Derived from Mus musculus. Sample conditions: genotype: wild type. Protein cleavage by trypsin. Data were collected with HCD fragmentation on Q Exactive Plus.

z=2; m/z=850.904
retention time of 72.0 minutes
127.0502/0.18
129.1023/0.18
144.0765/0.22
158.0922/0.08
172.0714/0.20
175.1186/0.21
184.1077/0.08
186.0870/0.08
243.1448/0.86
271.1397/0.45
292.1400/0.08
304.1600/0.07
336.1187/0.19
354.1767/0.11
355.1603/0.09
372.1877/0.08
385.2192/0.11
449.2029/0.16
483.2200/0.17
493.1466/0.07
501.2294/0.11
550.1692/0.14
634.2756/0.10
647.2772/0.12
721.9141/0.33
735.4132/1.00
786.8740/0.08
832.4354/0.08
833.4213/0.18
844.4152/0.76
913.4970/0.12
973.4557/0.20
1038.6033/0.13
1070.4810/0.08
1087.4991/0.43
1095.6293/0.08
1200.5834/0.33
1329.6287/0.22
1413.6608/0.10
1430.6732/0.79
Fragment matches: y1 (175.12); y2 (304.16); y5 (634.28); y7 (844.42); y8 (973.46); y9 (1087.50); y10 (1200.58); y11 (1329.63); y12 (1430.67); b1 (172.07); b2 (271.14); b3 (372.19); b4 (501.23); y1-NH3 (158.09); y9-NH3 (1070.48); b3-H2O (354.18); b3-NH3 (355.16); b4-H2O (483.22); a1 (144.08); a2 (243.14)
Peptide: [+57.0215]-NVTELNEPLSNEER (prob. 85%); something else (prob. 15%)
Modified residues: carbamidomethylation on the N-terminus | Calculated mass: 1699.8013 Da | Bond coverage: 10 of 13 | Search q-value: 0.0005 | From protein: 14-3-3 protein gamma (Ywhag, P61982) | Organism: Mus musculus | Stretches of unproven order: P8-L9, S10-E12